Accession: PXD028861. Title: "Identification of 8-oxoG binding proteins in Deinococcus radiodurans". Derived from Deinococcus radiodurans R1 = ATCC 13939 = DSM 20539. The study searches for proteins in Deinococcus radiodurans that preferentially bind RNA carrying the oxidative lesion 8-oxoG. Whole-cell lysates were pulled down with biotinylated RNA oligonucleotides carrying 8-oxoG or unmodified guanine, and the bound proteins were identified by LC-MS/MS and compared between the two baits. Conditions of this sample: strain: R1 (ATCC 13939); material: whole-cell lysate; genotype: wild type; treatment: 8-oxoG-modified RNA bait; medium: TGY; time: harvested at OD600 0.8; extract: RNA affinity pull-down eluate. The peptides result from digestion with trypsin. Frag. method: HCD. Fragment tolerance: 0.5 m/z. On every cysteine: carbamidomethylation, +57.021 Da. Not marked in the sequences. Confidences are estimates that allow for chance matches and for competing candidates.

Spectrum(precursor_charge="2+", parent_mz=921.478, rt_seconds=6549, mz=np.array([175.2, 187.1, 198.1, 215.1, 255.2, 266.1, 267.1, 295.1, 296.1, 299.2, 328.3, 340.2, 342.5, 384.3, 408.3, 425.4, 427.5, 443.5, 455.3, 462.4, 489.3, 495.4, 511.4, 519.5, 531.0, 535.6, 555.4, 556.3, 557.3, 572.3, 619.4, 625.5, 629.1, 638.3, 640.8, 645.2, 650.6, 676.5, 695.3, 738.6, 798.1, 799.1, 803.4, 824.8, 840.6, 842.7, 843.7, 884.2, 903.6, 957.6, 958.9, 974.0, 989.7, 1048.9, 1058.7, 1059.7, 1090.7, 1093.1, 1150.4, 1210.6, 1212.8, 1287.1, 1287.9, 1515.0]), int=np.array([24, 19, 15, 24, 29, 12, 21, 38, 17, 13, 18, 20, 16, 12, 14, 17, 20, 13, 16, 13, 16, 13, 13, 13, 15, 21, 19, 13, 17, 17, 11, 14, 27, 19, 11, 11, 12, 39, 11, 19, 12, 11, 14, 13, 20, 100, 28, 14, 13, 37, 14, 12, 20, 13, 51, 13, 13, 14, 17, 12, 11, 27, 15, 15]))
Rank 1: DVLDLDLTDPASVEALR
Estimated confidence: very high
Alternatives: n/a
PTMs: none | Elemental formula: C79H132N20O30 | Protein match: Oxidoreductase, short-chain dehydrogenase/reductase family (DR_0543, Q9RWX2) | Taxon: Deinococcus radiodurans | Residues whose order the peaks leave open: D1-V2, L5-L7, P10-L16
Fragment annotation:
y1 175.2
a2 187.1
b2 215.1
b3 328.3
b4-H2O 425.4
b4 443.5
y8 842.7
y8 isotope 843.7
y9 957.6
y10 1058.7
y10 isotope 1059.7
y14 1515.0